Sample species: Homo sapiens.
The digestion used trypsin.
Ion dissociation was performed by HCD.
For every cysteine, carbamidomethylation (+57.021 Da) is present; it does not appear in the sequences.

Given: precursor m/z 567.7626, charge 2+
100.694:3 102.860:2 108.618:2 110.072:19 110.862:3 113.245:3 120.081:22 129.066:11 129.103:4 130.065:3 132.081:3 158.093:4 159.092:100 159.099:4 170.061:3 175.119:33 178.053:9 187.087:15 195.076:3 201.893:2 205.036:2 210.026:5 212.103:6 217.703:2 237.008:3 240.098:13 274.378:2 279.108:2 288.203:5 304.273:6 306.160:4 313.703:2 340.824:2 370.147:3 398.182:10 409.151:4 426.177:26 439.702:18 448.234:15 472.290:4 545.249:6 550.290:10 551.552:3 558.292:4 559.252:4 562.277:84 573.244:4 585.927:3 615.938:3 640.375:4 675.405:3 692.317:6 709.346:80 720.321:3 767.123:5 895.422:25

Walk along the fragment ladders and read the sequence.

Precursor m/z = 567.7626, charge = 2+, neutral mass = 1133.511 Da.

y series, C-terminal end first, starting from the mass of water plus a proton (19.018):
y1 175.119: +156.101 = R
y2 288.203: +113.084 = L/I
y3 448.234: +160.031 = C(+57.02)
y4 562.277: +114.043 = N
y5 709.346: +147.069 = F
y6 895.422: +186.076 = W
Spacing between the final y ion and MH+: 239.10 = a stretch that the mass alone does not identify

From a start of one proton (1.007), the b ions read from the N-terminal end:
b(n) 240.098: +239.091 = a stretch that the mass alone does not identify
b(n) 426.177: +186.079 = W
b(n) 573.244: +147.067 = F

Sequence with mass gaps: [239.091 Da]WFNCLR. Each L may be isoleucine.

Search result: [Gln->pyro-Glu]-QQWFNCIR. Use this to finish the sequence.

239.091 Da is [Gln->pyro-Glu]-QQ, whose residues add up to 239.091.
Whole peptide: calculated 1133.508 Da, measured 1133.511.

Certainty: 0.99
Peaks accounted for:
120.08: immonium F
158.09: y1-NH3
159.09: immonium W
175.12: y1
212.10: a2
240.10: b2
288.20: y2
398.18: a3
409.15: b3-NH3
426.18: b3
439.70: y6-NH3 2+
448.23: y3
545.25: y4-NH3
559.25: precursor-NH3 2+
562.28: y4
573.24: b4
692.32: y5-NH3
709.35: y5
895.42: y6